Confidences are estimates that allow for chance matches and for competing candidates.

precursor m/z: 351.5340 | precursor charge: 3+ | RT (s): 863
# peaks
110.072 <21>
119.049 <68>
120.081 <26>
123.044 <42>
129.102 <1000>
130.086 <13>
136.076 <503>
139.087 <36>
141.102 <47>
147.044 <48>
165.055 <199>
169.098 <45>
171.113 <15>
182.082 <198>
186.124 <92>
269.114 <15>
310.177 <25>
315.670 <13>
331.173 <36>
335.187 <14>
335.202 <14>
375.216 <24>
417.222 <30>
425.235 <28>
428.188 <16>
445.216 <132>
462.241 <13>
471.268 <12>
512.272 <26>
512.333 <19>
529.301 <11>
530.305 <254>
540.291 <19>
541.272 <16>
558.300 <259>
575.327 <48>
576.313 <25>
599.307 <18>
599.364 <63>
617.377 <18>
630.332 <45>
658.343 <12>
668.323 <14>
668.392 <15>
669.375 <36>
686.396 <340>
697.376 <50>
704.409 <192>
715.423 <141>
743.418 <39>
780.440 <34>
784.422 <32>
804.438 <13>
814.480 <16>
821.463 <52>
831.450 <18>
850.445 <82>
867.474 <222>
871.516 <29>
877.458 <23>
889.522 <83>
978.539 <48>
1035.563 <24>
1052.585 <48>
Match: GKSSRNLKY
How sure: confident
Other contenders: -
Elemental formula: C45H77N15O14
Calculated monoisotopic mass: 1051.5774 Da
From protein: U3 small nucleolar ribonucleoprotein protein MPP10 (MPHOSPH10, O00566)
Location: 258-266
Species: Homo sapiens
Stretches of unproven order: G1-K2, S4-N6
Peak labels: y1 at 182.082, y2 at 310.177, y6 at 780.440, y7 at 867.474, b2 at 186.124, b6 at 630.332, b6^2 at 315.670, b7 at 743.418, b8 at 871.516, y7-17 at 850.445, y7-18^2 at 425.235, y8-17 at 978.539, b2-17 at 169.098, a7 at 715.423, prec at 1052.585, int(SSR) at 331.173, int(SSRN) at 445.216, int(SRNL) at 471.268, int(RNLK) at 512.333, Y immonium at 136.076

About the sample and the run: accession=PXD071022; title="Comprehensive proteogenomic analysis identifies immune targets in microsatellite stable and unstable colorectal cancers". The specimen is from Homo sapiens. Recorded for this sample: material: primary tumor tissue (colon); clinical group: colorectal adenocarcinoma; extract: HLA class I peptides (W6/32 immunoprecipitation). Enzyme: none (no digestion step). Data were collected on Orbitrap Ascend.